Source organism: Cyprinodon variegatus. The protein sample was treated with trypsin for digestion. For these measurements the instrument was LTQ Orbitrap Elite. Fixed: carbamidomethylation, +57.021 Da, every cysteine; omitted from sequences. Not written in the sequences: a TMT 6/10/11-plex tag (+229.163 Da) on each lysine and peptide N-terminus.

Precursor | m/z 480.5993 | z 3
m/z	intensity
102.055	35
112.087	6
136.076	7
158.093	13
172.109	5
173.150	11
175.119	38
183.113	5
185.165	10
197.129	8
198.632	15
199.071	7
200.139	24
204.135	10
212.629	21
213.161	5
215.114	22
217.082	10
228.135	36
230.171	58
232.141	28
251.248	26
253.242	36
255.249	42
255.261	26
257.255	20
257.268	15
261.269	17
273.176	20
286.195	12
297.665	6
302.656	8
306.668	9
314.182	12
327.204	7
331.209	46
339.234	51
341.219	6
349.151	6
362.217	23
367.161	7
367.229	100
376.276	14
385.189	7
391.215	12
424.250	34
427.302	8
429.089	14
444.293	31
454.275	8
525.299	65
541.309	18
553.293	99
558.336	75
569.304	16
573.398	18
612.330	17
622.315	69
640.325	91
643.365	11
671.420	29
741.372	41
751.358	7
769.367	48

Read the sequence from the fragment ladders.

Converting the precursor at m/z 480.5993 (3+) to neutral mass gives 1438.776 Da.

The y-ion series, read from the C-terminus, with a start of 19.018 (water plus a proton):
y1 175.119: +156.101 = R
y2 232.141: +57.022 = G
y3 331.209: +99.068 = V
y4 444.293: +113.084 = L/I
y5 558.336: +114.043 = N
y6 671.420: +113.084 = L/I
MH+ exceeds the last y ion by 768.36, corresponding to an unassigned stretch

From a start of one proton (1.007), the b ions read from the N-terminal end:
b1 367.229: +366.222 = H with the terminal +229.16
b2 424.250: +57.021 = G
b3 553.293: +129.043 = E
b4 640.325: +87.032 = S
b5 769.367: +129.042 = E

Calculated mass 1438.773 Da; matched peptide HGESELNLVGR. Note that the steps do not separate L from I.

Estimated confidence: 0.99
Matched peaks:
| m/z | ion |
|---|---|
| 102.055 | E immonium |
| 112.087 | R-NH3 immonium |
| 158.093 | y1-NH3 |
| 175.119 | y1 |
| 185.165 | internal-LV-CO |
| 199.071 | internal-ES-H2O |
| 200.139 | internal-LN-CO |
| 212.629 | b2²⁺ |
| 213.161 | internal-LV |
| 215.114 | y2-NH3 |
| 217.082 | internal-ES |
| 228.135 | internal-LN |
| 230.171 | cleaved tag |
| 232.141 | y2 |
| 314.182 | y3-NH3 |
| 327.204 | internal-NLV |
| 331.209 | y3 |
| 339.234 | a1 |
| 341.219 | internal-LNL |
| 367.229 | b1 |
| 385.189 | b5²⁺ |
| 424.250 | b2 |
| 444.293 | y4 |
| 525.299 | a3 |
| 541.309 | y5-NH3 |
| 553.293 | b3 |
| 558.336 | y5 |
| 612.330 | a4 |
| 622.315 | b4-H2O |
| 640.325 | b4 |
| 671.420 | y6 |
| 741.372 | a5 |
| 751.358 | b5-H2O |
| 769.367 | b5 |